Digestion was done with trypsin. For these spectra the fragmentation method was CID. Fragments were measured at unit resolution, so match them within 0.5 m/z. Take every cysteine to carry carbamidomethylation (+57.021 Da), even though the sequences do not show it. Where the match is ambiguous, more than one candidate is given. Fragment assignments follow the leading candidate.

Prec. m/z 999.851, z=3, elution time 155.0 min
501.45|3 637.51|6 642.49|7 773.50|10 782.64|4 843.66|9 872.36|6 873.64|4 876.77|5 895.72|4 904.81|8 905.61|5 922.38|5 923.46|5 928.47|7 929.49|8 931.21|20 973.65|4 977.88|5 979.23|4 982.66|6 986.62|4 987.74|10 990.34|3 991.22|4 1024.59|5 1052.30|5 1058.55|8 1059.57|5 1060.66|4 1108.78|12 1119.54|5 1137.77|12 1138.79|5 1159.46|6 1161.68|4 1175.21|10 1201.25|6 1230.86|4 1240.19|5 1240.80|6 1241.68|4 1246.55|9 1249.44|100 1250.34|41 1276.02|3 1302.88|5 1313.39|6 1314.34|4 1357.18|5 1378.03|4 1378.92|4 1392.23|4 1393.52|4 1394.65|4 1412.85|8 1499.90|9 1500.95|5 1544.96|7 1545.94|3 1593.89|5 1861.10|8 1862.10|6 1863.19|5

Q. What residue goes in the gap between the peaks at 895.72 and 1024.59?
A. Gap: 128.87 | Match: glutamate (E) | Residue mass: 129.04

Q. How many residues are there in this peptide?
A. 29 residues long.

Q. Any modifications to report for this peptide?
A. The answer is no.

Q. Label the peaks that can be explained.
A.
642.49: y6
773.50: y7 +M
872.36: y8 +V
1058.55: y10 +GE
1159.46: y11 +T
1246.55: y12 +S
1593.89: y15 +AEF
1861.10: y18 +PAV
931.21: y18++
987.74: y19++ +I
1052.30: y20++ +E
1108.78: y21++ +L
1249.44: y24++ +PAL
1313.39: y25++ +K
1392.23: y27++ +AS
782.64: b8
895.72: b9 +L
1024.59: b10 +E
1137.77: b11 +I
876.77: b17++
1276.02: b25++
1059.57: y10 iso1
1138.79: b11 iso1
1862.10: y18 iso1

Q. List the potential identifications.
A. TLASKPALLEIPAVAEFSTGEVMGHSADR (99%)

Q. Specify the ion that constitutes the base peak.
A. You are looking at y24++ at m/z 1249.44, which corresponds to the last 24 residues (PALLEIPAVAEFSTGEVMGHSADR), charge 2+.

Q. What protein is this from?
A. acetyl-CoA C-acyltransferase (A0A8W8KQB7), residues 193 to 221 (not unique: other genes encoding it, 1).

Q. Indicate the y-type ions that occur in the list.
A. y6, y7, y8, y10, y11, y12, y15, y18, y19, y20, y21, y24, y25 and y27.

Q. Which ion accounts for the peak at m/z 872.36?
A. Ion y8 is the peak at m/z 872.36: the last 8 residues (VMGHSADR), charge 1+.